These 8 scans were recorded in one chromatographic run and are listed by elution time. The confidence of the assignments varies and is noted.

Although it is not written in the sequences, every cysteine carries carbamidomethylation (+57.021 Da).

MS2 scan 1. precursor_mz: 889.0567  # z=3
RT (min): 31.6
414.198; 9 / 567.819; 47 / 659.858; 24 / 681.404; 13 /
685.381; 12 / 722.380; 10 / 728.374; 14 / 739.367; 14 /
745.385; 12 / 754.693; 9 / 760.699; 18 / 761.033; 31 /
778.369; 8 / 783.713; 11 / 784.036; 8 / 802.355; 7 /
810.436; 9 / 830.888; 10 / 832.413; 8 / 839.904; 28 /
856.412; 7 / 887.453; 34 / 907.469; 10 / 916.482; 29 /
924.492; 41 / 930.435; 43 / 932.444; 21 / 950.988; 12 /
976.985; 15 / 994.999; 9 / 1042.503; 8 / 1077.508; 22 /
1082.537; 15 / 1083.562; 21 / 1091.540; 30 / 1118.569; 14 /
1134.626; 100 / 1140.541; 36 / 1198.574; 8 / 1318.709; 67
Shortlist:
- MSS[Phospho]PPSS[Phospho]PQKCPSPINEHNGLIK | 70%
- MS[Phospho]SPPSS[Phospho]PQKCPSPINEHNGLIK | 15%
- something unlisted | 15%
Same sequence; the site is what is uncertain.
Marked peaks, taking the likeliest candidate:
| m/z | ion |
|---|---|
| 567.819 | y10^2+ |
| 659.858 | y12^2+ |
| 681.404 | y6 |
| 760.699 | y20^3+ |
| 761.033 | y20^3+ isotope |
| 810.436 | y7 |
| 856.412 | prec-H3PO4^3+ |
| 907.469 | y8-NH3 |
| 916.482 | y16^2+ |
| 924.492 | y8 |
| 950.988 | y17-H3PO4^2+ |
| 1091.540 | y20-H3PO4^2+ |
| 1134.626 | y10 |
| 1140.541 | y20^2+ |
| 1318.709 | y12 |

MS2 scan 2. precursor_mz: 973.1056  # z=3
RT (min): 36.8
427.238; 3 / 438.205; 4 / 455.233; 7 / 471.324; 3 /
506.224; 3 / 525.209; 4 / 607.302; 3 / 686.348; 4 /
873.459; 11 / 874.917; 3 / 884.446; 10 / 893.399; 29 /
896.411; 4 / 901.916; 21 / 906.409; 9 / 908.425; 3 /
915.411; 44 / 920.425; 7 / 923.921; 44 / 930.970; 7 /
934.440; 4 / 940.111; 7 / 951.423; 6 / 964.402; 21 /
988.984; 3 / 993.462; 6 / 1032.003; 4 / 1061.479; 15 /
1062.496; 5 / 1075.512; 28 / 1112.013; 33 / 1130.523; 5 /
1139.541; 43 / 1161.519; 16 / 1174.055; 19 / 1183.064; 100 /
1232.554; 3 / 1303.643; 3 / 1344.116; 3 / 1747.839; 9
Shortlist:
- TGS[Phospho]NISGASSDISLDEQYKHQLEETK | 50%
- T[Phospho]GSNISGASSDISLDEQYKHQLEETK | 25%
- TGSNIS[Phospho]GASSDISLDEQYKHQLEETK | 10%
Same sequence; the site is what is uncertain.
Marked peaks, taking the likeliest candidate:
| m/z | ion |
|---|---|
| 884.446 | y7 |
| 930.970 | y15^2+ |
| 1032.003 | y17^2+ |
| 1075.512 | y18^2+ |
| 1130.523 | y20-H2O^2+ |
| 1139.541 | y20^2+ |
| 1174.055 | y21-H2O^2+ |
| 1183.064 | y21^2+ |
| 1303.643 | y10 |
| 1747.839 | y14 |

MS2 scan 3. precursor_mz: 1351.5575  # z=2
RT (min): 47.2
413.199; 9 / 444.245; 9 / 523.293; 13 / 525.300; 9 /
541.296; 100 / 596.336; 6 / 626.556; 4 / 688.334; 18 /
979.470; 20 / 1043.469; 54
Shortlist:
- TLS[Phospho]VAAAFNEDEDSEPEEM[Oxidation]PPEAK | 45%
- T[Phospho]LSVAAAFNEDEDSEPEEM[Oxidation]PPEAK | 30%
- TLSVAAAFNEDEDS[Phospho]EPEEM[Oxidation]PPEAK | 15%
Same sequence; the site is what is uncertain.
Marked peaks, taking the likeliest candidate:
| m/z | ion |
|---|---|
| 444.245 | y4 |
| 523.293 | y5-H2O |
| 525.300 | b6-H3PO4 |
| 541.296 | y5 |
| 596.336 | b7-H3PO4 |
| 688.334 | y6 |
| 979.470 | y9-CH4SO |
| 1043.469 | y9 |

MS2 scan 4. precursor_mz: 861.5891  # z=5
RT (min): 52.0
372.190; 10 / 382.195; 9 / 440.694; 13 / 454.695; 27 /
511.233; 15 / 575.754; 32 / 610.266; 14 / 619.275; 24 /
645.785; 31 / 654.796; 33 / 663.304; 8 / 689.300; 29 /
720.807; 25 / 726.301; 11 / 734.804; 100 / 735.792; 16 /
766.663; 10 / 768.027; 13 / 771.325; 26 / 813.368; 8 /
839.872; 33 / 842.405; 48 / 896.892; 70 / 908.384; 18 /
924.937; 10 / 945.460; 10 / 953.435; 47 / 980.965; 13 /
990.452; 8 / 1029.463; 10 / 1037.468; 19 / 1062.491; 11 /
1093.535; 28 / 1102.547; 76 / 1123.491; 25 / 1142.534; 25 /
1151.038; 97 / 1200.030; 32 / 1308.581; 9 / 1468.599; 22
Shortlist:
- DREGPTDHLESACPLNLPLQNNHTAADMYLS[Phospho]PVRS[Phospho]PK | 60%
- DREGPTDHLESACPLNLPLQNNHTAADMY[Phospho]LSPVRS[Phospho]PK | 15%
- DREGPTDHLESACPLNLPLQNNHT[Phospho]AADMYLSPVRS[Phospho]PK | 10%
- something unlisted | 15%
Same sequence; the site is what is uncertain.
Marked peaks, taking the likeliest candidate:
| m/z | ion |
|---|---|
| 382.195 | y6^2+ |
| 454.695 | b8^2+ |
| 511.233 | b9^2+ |
| 575.754 | b10^2+ |
| 610.266 | b11-H2O^2+ |
| 619.275 | b11^2+ |
| 645.785 | b12-H2O^2+ |
| 654.796 | b12^2+ |
| 726.301 | b13-NH3^2+ |
| 734.804 | b13^2+ |
| 771.325 | b7 |
| 839.872 | b15^2+ |
| 896.892 | b16^2+ |
| 908.384 | b8 |
| 924.937 | y16-H3PO4^2+ |
| 953.435 | b17^2+ |
| 1151.038 | y20-H3PO4^2+ |
| 1200.030 | y20^2+ |
| 1308.581 | b12 |
| 1468.599 | b13 |

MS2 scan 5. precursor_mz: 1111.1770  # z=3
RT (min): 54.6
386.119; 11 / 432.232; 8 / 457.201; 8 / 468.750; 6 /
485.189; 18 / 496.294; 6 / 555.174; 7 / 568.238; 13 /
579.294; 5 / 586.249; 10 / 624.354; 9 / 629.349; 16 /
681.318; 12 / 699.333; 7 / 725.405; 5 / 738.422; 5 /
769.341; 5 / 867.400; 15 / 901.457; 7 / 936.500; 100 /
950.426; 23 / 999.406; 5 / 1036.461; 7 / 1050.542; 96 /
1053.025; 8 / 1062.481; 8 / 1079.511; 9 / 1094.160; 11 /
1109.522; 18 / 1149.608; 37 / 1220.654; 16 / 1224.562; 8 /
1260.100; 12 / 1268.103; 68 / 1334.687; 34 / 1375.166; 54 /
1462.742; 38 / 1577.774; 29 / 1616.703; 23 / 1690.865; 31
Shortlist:
- SNS[Phospho]DVTISDIDAEDVLDQNAVNPNTGAALHR | 65%
- S[Phospho]NSDVTISDIDAEDVLDQNAVNPNTGAALHR | 30%
Same sequence; the site is what is uncertain.
Marked peaks, taking the likeliest candidate:
| m/z | ion |
|---|---|
| 468.750 | y9^2+ |
| 496.294 | y4 |
| 586.249 | b6-H3PO4 |
| 624.354 | y6 |
| 699.333 | b7-H3PO4 |
| 725.405 | y7 |
| 936.500 | y9 |
| 1050.542 | y10 |
| 1053.025 | y20^2+ |
| 1149.608 | y11 |
| 1220.654 | y12 |
| 1268.103 | y24^2+ |
| 1334.687 | y13 |
| 1375.166 | y26^2+ |
| 1462.742 | y14 |
| 1577.774 | y15 |
| 1690.865 | y16 |

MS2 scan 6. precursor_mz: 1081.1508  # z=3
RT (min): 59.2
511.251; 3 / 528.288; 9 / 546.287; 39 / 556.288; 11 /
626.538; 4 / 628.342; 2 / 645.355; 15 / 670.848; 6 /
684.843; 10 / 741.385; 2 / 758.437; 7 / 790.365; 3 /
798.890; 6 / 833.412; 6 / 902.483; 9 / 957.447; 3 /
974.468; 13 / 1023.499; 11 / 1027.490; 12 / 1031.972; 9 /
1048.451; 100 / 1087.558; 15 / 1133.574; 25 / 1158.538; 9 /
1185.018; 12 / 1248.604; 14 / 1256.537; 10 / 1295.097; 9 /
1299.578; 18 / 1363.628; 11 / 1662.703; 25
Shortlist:
- FSLAHSM[Oxidation]LAISGHLDS[Phospho]DDDSGSGSLVGIDNK | 98%
Monoisotopic mass: 3240.4282 Da
Intensity explained: 56%
Bonds covered: 14 of 30
Marked peaks:
| m/z | ion |
|---|---|
| 528.288 | y5-H2O |
| 546.287 | y5 |
| 556.288 | b5 |
| 645.355 | y6 |
| 684.843 | b13^2+ |
| 741.385 | b14^2+ |
| 758.437 | y7 |
| 790.365 | b7 |
| 798.890 | b15^2+ |
| 833.412 | b16-H3PO4^2+ |
| 902.483 | y9 |
| 974.468 | b9 |
| 1087.558 | b10 |
| 1133.574 | y12 |
| 1248.604 | y13 |
| 1299.578 | b26-H3PO4^2+ |
| 1363.628 | y14 |
| 1662.703 | y17-H3PO4 |

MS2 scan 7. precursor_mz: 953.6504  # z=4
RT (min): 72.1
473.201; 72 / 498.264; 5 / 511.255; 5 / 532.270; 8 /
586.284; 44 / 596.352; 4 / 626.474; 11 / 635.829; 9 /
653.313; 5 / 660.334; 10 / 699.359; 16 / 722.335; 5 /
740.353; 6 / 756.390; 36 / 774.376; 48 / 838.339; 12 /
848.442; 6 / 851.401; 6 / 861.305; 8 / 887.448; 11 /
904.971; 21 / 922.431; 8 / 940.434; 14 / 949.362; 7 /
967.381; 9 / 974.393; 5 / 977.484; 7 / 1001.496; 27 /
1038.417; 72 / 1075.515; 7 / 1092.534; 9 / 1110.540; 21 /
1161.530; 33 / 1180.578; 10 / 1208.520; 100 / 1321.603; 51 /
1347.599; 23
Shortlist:
- TQEDEEEISTS[Phospho]PGVSEFVSDAFDACNLNQEDLR | 50%
- TQEDEEEIS[Phospho]TSPGVSEFVSDAFDACNLNQEDLR | 10%
- TQEDEEEISTSPGVS[Phospho]EFVSDAFDACNLNQEDLR | 10%
- TQEDEEEISTSPGVSEFVS[Phospho]DAFDACNLNQEDLR | 10%
- something unlisted | 20%
Same sequence; the site is what is uncertain.
Marked peaks, taking the likeliest candidate:
| m/z | ion |
|---|---|
| 532.270 | y4 |
| 660.334 | y5 |
| 774.376 | y6 |
| 861.305 | b7 |
| 887.448 | y7 |
| 974.393 | b8 |
| 1001.496 | y8 |
| 1161.530 | y9 |
| 1347.599 | y11 |

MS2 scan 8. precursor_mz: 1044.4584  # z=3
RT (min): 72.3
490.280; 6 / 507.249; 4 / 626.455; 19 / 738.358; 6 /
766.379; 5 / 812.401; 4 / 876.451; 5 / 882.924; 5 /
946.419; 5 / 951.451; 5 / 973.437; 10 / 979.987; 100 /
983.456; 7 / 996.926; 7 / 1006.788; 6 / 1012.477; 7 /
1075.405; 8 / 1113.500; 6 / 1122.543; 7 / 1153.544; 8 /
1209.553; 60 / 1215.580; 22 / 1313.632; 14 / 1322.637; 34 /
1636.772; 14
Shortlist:
- S[Phospho]PGSPVGEGTGS[Phospho]PPKWQIGEQEFEALMR | 35%
- SPGS[Phospho]PVGEGTGS[Phospho]PPKWQIGEQEFEALMR | 25%
- S[Phospho]PGS[Phospho]PVGEGTGSPPKWQIGEQEFEALMR | 20%
- S[Phospho]PGSPVGEGT[Phospho]GSPPKWQIGEQEFEALMR | 5%
- something unlisted | 15%
Same sequence; the site is what is uncertain.
Marked peaks, taking the likeliest candidate:
| m/z | ion |
|---|---|
| 490.280 | y4 |
| 507.249 | b6-H3PO4 |
| 766.379 | y6 |
| 882.924 | y14^2+ |
| 979.987 | y16^2+ |
| 1075.405 | b12-H3PO4 |
| 1209.553 | y10 |
| 1322.637 | y11 |
| 1636.772 | y13 |

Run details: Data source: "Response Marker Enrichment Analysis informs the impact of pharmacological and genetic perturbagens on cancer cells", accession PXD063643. The sample is from Homo sapiens. This study builds and validates an enrichment method, Response Marker Enrichment Analysis, for inferring the effects of drugs on cancer cells from proteomics data. In this phosphoproteomics set, three acute myeloid leukaemia cell lines (P31/FUJ, MV4-11, HL-60) were treated with cytarabine for 2, 6 or 24 hours or left as controls, in triplicate, to build compound activity marker signatures. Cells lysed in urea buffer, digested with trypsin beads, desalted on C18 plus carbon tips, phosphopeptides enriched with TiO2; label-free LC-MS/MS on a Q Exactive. Sample details: strain: P31/FUJ; material: acute myeloid leukaemia cell line cells; health: acute myeloid leukaemia; treatment: cytarabine; dose: 2 µM; time: 24 h; extract: phosphopeptide enrichment (TiO2). The protease here was trypsin. Acquisition was done on Q Exactive.